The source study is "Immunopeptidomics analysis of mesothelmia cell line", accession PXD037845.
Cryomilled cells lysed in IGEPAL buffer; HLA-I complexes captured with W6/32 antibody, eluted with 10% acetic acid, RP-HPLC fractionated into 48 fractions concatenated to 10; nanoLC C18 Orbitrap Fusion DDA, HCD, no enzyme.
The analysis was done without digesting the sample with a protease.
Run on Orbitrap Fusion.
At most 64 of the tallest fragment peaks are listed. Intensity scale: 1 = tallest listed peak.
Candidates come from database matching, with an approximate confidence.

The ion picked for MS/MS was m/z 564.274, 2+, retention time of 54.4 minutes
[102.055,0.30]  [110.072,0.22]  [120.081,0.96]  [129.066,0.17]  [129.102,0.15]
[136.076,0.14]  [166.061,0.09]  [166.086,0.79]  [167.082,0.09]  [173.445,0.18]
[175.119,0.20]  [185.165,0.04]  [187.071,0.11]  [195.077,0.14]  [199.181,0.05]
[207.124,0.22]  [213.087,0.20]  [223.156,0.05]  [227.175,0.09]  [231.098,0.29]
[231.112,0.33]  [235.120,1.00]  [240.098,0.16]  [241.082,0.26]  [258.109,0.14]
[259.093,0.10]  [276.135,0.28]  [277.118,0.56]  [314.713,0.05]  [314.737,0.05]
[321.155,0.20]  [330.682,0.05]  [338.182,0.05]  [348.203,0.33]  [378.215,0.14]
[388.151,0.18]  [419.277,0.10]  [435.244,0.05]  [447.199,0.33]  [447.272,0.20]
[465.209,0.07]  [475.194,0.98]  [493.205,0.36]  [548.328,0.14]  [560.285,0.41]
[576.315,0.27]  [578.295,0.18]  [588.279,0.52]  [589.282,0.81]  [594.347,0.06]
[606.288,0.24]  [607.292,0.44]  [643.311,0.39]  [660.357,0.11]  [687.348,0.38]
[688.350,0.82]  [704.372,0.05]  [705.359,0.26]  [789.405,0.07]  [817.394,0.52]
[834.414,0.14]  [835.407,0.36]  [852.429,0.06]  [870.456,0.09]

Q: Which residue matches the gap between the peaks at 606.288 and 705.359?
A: gap=99.071; residue=valine (V); residue mass=99.068

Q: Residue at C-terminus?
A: F, that is, phenylalanine.

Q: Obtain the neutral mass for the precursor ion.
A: The neutral mass is 1126.533 Da, from (m/z − 1.00728) × 2.

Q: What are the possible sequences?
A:
1. EEPHLVEQF [almost certain]

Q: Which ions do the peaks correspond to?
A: b4-H2O+ at 475.194 | imm(F) at 120.081 | y1+ at 166.086 | y2-NH3+ at 277.118 | b5-H2O+ at 588.279 | b6-H2O+ at 687.348 | b4+ at 493.205 | int(PHL) at 348.203 | a1+ at 102.055 | a2+ at 231.098 | y2-H2O+ at 276.135 | int(PHLVE) at 576.315 | b2-H2O+ at 241.082 | b6+ at 705.359 | b5+ at 606.288 | imm(H) at 110.072 | int(PHLV) at 447.272 | a5+ at 578.295 | b2+ at 259.093 | a4+ at 465.209 | y7-NH3+ at 852.429 | int(PHLVEQ) at 704.372

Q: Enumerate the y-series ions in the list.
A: y1.

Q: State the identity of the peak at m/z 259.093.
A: Ion b2+ is the peak at m/z 259.093: the first 2 residues (EE), charge 1+.

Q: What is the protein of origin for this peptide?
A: Peroxisomal biogenesis factor 19 (PEX19, P40855), residues 97 to 105.